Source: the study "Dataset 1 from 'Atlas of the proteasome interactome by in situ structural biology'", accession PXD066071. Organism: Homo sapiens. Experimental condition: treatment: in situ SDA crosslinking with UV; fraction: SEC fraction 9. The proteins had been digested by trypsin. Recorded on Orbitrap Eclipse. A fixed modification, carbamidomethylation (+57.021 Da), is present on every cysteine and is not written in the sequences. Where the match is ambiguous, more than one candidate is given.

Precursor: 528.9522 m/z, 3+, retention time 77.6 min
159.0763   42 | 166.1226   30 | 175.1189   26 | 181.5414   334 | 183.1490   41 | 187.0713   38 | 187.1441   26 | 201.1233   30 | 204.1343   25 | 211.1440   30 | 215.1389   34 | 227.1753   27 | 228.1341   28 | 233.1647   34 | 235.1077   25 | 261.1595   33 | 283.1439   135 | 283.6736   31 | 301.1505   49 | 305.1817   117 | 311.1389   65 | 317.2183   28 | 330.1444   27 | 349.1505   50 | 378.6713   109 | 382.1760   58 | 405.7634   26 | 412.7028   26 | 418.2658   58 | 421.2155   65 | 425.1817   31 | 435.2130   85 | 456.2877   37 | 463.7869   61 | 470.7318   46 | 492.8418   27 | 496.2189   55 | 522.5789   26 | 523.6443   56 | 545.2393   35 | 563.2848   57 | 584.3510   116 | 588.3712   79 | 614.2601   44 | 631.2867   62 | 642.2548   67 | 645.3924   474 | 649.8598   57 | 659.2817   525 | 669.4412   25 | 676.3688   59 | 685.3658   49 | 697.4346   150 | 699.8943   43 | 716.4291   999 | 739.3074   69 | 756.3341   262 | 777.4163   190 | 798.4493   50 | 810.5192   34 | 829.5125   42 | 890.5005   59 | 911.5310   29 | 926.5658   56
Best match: FYAYNPLAGGLLTGK
Est. probability: 0.99
Mods: none
Formula: C76H113N17O20
Mass error: -0.0 ppm
Matched intensity: 62%
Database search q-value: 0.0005
Observed mass: 1583.835 Da
Ions assigned:
159.0763   42 int(TG) | 166.1226   30 n/a | 175.1189   26 n/a | 181.5414   334 n/a | 183.1490   41 int(PL-CO) | 187.0713   38 n/a | 187.1441   26 int(LT-CO) | 201.1233   30 y4-NH3++ | 204.1343   25 y2 | 211.1440   30 int(PL) | 215.1389   34 int(LT) | 227.1753   27 int(LL) | 228.1341   28 int(GGL) | 233.1647   34 n/a | 235.1077   25 int(YA) | 261.1595   33 n/a | 283.1439   135 a2 | 283.6736   31 n/a | 301.1505   49 n/a | 305.1817   117 y3 | 311.1389   65 b2 | 317.2183   28 n/a | 330.1444   27 n/a | 349.1505   50 int(AYN) | 378.6713   109 n/a | 382.1760   58 b3 | 405.7634   26 n/a | 412.7028   26 n/a | 418.2658   58 y4 | 421.2155   65 n/a | 425.1817   31 n/a | 435.2130   85 n/a | 456.2877   37 n/a | 463.7869   61 y10++ | 470.7318   46 n/a | 492.8418   27 n/a | 496.2189   55 n/a | 522.5789   26 n/a | 523.6443   56 n/a | 545.2393   35 b4 | 563.2848   57 n/a | 584.3510   116 n/a | 588.3712   79 y6 | 614.2601   44 n/a | 631.2867   62 a5 | 642.2548   67 b5-NH3 | 645.3924   474 y7 | 649.8598   57 n/a | 659.2817   525 b5 | 669.4412   25 n/a | 676.3688   59 n/a | 685.3658   49 n/a | 697.4346   150 n/a | 699.8943   43 n/a | 716.4291   999 y8 | 739.3074   69 b6-NH3 | 756.3341   262 b6 | 777.4163   190 n/a | 798.4493   50 n/a | 810.5192   34 n/a | 829.5125   42 y9 | 890.5005   59 n/a | 911.5310   29 n/a | 926.5658   56 y10